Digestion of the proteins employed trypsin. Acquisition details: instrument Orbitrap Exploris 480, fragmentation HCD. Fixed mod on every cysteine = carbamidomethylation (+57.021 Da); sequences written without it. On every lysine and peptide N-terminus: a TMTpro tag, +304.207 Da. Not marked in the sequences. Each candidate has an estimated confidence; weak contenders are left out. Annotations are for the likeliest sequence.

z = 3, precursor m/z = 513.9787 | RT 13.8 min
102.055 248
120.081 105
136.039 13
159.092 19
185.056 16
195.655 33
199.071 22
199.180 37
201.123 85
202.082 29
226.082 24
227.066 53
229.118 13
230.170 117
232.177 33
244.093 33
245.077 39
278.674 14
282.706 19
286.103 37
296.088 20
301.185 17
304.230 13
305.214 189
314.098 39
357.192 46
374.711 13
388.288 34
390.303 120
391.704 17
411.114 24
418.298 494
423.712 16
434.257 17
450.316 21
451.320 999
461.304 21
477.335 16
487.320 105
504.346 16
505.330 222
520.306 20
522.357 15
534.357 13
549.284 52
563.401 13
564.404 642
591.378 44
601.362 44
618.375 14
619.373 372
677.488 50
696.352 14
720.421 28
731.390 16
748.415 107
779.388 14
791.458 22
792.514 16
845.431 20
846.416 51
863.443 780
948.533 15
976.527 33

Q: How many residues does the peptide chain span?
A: A total of 8 residues.

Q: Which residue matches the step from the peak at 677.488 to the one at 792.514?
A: Subtraction gives 115.026, which matches the residue mass of aspartate (D) (115.027).

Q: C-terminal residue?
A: That is lysine (K).

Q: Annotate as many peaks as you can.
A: immonium E (102.055), internal-DI-CO (201.123), internal-SN (202.082), internal-NE-H2O (226.082), internal-ED-H2O (227.066), internal-DI (229.118), internal-NE (244.093), internal-ED (245.077), y2++ (282.706), intact tag (305.214), a1 (390.303), b1 (418.298), y1 (451.320), a2 (477.335), b2-H2O (487.320), b2 (505.330), y2 (564.404), a3 (591.378), b3-H2O (601.362), b3 (619.373), y3 (677.488), a4 (720.421), b4-NH3 (731.390), b4 (748.415), y4 (792.514), b5-H2O (845.431), b5-NH3 (846.416), b5 (863.443), a6 (948.533), b6 (976.527)

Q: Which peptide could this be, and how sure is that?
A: LSNEDILK [confident]

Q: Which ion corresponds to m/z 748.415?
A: m/z 748.415 corresponds to b4, i.e. the first 4 residues (LSNE), charge 1+.

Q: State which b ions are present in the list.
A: b1, b2, b3, b4, b5 and b6.